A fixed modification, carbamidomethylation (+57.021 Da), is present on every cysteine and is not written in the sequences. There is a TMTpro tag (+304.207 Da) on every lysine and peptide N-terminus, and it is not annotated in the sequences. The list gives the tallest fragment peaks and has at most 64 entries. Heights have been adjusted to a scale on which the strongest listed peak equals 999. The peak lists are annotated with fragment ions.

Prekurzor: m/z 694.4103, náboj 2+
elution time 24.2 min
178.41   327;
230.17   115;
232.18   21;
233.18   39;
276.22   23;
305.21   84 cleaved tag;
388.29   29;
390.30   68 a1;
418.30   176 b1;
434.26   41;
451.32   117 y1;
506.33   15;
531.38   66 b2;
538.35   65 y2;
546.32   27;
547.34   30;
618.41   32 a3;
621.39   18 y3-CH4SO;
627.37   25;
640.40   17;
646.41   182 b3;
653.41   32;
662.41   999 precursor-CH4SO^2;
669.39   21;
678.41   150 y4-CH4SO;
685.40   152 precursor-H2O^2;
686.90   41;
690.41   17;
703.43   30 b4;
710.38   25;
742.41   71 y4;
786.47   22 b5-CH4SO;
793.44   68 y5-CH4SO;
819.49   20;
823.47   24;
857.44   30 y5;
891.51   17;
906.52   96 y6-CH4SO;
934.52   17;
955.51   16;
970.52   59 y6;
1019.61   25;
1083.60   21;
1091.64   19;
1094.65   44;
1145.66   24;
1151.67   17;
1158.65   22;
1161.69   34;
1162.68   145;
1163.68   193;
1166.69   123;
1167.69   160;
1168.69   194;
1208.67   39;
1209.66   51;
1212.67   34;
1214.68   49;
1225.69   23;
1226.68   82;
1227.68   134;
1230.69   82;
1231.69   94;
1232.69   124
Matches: {"LLDGM[+15.9949]SK": "confident, 99%"}
Explained intensity: 48%
Bonds covered: 6 of 6
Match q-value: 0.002
Measured neutral mass: 1386.806 Da

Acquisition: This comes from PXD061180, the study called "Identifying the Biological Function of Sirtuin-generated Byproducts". Species sampled: Homo sapiens. Sample conditions: strain: HCT116; material: cell lysate; extract: soluble fraction after 48-58 °C heat gradient; multiplexed treatments: water control, O-acetyl-ADP-ribose, ADP-ribose, nicotinamide, NAD, AMP (1 mM each). Digestion of the proteins employed trypsin. Instrument used: Orbitrap Fusion Lumos. Fragmentation used: HCD.